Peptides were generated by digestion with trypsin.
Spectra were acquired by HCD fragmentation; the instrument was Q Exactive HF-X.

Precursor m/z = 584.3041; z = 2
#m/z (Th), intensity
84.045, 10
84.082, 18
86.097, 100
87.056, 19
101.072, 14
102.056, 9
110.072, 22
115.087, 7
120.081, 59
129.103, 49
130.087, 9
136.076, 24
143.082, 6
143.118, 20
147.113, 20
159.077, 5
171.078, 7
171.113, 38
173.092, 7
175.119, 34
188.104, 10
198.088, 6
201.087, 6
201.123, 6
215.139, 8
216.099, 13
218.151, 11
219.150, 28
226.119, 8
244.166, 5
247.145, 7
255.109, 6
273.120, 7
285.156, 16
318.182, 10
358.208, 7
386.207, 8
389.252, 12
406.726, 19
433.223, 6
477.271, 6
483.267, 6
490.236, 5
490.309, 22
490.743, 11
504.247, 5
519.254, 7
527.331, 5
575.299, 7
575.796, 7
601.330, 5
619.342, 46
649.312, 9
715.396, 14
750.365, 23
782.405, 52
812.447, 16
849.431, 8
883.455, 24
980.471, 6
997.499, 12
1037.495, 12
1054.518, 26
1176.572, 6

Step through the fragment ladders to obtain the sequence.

The uncharged mass of the precursor at m/z 584.3041 (2+) is 1166.594 Da.

The y-ion series, read from the C-terminus, with a start of 19.018 (water plus a proton):
y1 175.119: +156.101 = R
y3 389.252: +214.133 = a gap, perhaps L/I + T
y5 619.342: +230.090 = a gap, perhaps E + T, or M + V
y6 782.405: +163.063 = Y
y7 883.455: +101.050 = T
y8 997.499: +114.044 = N
y9 1054.518: +57.019 = G
Difference between MH+ and the last y ion: 113.08 = L/I

b ladder, starting at 1.007 for a proton, read from the N-terminus:
b2 171.113: +170.106 = a gap, perhaps A + V, or G + L/I
b3 285.156: +114.043 = N
b4 386.207: +101.051 = T

Result: LGNTY<gap 230.090><gap 214.133>R, incomplete where a mass is shown. Read L as L or I.

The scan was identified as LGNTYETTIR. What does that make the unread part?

ET weighs 230.090, for the gap of 230.090.
TI weighs 214.132, for the gap of 214.133.
Peptide mass: 1166.593 Da (calculated).

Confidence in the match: 0.99
Labelled peaks: E-H2O immonium (84.05), L/I immonium (86.10), N immonium (87.06), E immonium (102.06), Y immonium (136.08), a2 (143.12), b2 (171.11), y1 (175.12), internal NT-CO (188.10), internal NT-H2O (198.09), internal TI (215.14), internal NT (216.10), internal GNT-H2O (255.11), internal GNT (273.12), b3 (285.16), a4 (358.21), b4 (386.21), y3 (389.25), y7-H2O++ (433.22), y8-NH3++ (490.74), y9-NH3++ (519.25), precursor-H2O++ (575.30), precursor-NH3++ (575.80), y5-H2O (601.33), y5 (619.34), y6 (782.41), y7 (883.46), y8-NH3 (980.47), y8 (997.50), y9-NH3 (1037.50), y9 (1054.52)